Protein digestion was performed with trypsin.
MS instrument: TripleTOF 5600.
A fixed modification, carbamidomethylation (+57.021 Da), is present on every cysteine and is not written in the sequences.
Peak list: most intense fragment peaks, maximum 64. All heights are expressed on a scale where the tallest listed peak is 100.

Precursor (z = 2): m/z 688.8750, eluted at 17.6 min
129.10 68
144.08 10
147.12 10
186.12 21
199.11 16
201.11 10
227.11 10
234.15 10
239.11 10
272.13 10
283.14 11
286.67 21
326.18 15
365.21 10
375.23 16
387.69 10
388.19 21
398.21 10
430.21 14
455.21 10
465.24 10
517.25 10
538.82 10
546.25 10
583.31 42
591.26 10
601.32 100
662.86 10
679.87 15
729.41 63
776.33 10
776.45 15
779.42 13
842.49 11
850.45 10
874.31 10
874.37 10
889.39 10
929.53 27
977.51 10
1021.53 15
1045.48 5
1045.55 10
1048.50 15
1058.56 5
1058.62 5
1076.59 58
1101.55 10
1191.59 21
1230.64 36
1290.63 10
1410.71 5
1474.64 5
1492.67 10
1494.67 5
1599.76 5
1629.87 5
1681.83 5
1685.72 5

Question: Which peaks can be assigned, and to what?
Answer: 147.12 -> y1; 375.23 -> y3; 601.32 -> y5; 729.41 -> y6; 365.21 -> y6++; 842.49 -> y7; 929.53 -> y8; 1076.59 -> y9; 186.12 -> b2; 1230.64 -> b11; 129.10 -> y1-H2O; 583.31 -> y5-H2O; 1058.56 -> y9-H2O; 283.14 -> b3-H2O; 430.21 -> b4-H2O; 679.87 -> p-H2O++

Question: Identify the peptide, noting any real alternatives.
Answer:
1) GKDFSIKPEVEK: 99%

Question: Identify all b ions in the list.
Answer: b2 and b11.

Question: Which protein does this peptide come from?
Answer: Si:ch211-153b23.5 (A0A8C2GUF7), residues 181 to 192 (shared; other genes: 3).

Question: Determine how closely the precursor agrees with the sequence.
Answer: The error is +0.5 ppm, given a calculated m/z of 688.8746.